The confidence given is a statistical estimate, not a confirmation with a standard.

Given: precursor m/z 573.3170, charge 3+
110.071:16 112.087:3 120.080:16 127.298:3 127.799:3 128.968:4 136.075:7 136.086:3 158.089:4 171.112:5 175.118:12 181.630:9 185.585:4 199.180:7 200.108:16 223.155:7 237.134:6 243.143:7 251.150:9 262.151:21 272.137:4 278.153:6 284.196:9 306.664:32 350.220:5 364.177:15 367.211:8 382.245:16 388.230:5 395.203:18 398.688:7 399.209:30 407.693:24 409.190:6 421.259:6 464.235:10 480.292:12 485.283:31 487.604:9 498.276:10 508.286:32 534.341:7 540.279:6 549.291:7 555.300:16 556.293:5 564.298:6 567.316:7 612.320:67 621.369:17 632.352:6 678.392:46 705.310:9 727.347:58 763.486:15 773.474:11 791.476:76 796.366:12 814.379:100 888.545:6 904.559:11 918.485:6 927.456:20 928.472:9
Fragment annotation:
175.118 y_1
262.151 y_2
399.209 y_3
200.108 y_3++
498.276 y_4
555.300 y_5
278.153 y_5++
612.320 y_6
306.664 y_6++
727.347 y_7
364.177 y_7++
814.379 y_8
407.693 y_8++
927.456 y_9
464.235 y_9++
549.291 y_11++
487.604 y_14+++
395.203 b_4
508.286 b_5
621.369 b_6
678.392 b_7
791.476 b_8
904.559 b_9
796.366 y_8-H2O
398.688 y_8-H2O++
540.279 y_11-H2O++
367.211 a_4
480.292 a_5
763.486 a_8
567.316 precursor-H2O+++
171.112 int. IG
223.155 int. HL-CO
237.134 int. VH
251.150 int. HL
284.196 int. LIG
350.220 int. VHL
110.071 immonium H
112.087 immonium R-NH3
Sequences that fit:
* GTVHLIGLLSDGGVHSR [0.99]
Modified residues: none | Elemental formula: C74H124N24O23 | Calculated monoisotopic mass: 1716.9271 Da | Explained intensity: 79% | Bonds covered: 14 of 16 | Residues whose order the peaks leave open: G1-V3

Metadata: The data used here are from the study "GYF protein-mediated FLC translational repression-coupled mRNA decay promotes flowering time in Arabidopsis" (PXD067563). Source species: Arabidopsis thaliana. Sample details: material: seedlings; time: 1 week old; genotype: gyf-1 complemented with pGYF1-GYF1-GFP; treatment: GFP-Trap pull-down; extract: GFP-Trap immunoprecipitate, on-bead digest. Digestion of the proteins employed trypsin. Acquisition: HCD on Orbitrap Eclipse.